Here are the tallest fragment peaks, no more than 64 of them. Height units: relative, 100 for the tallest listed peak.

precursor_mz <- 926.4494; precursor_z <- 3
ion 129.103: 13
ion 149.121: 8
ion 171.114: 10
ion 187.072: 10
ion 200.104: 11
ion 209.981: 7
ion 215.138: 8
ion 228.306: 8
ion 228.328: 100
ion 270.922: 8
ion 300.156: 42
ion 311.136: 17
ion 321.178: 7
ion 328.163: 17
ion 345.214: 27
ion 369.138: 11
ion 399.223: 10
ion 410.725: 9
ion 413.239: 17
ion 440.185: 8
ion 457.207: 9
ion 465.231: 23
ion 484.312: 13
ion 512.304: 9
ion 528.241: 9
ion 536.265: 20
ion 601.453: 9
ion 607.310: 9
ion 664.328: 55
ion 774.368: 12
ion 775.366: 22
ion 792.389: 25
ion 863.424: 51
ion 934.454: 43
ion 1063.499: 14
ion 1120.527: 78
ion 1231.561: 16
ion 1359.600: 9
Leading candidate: LGEIVYAQAQEQAQQGEAAQGAASGSSK, 0.99
Chemical formula: C115H185N35O45
Calculated monoisotopic mass: 2776.3264 Da
Precursor mass error: -0.0 ppm
Matched intensity: 70%
Bond coverage: 14 of 27
Taxon: Kingella kingae
Order taken from the database: L1-G2, Y6-Q15, S24-G25, S26-K28
Identified fragments:
321.178	y3 +SSK
465.231	y5 +SG
536.265	y6 +A
607.310	y7 +A
664.328	y8 +G
792.389	y9 +Q
863.424	y10 +A
934.454	y11 +A
1063.499	y12 +E
1120.527	y13 +G
171.114	b2 +LG
300.156	b3 +E
413.239	b4 +I
512.304	b5 +V
129.103	y1-H2O
774.368	y9-H2O
775.366	y9-NH3
1231.561	y14-NH3
1359.600	y15-NH3
484.312	a5
187.072	internal-GE
200.104	internal-AQ
328.163	internal-QAQ
399.223	internal-GEIV
457.207	internal-QAQE

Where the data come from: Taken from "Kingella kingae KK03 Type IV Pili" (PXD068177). Taxon: Kingella kingae PYKK081. Sample details: strain: KK03; genotype: wild type; material: purified type IV pili; medium: chocolate agar. The digest was prepared with trypsin. Spectra from Orbitrap Exploris 480.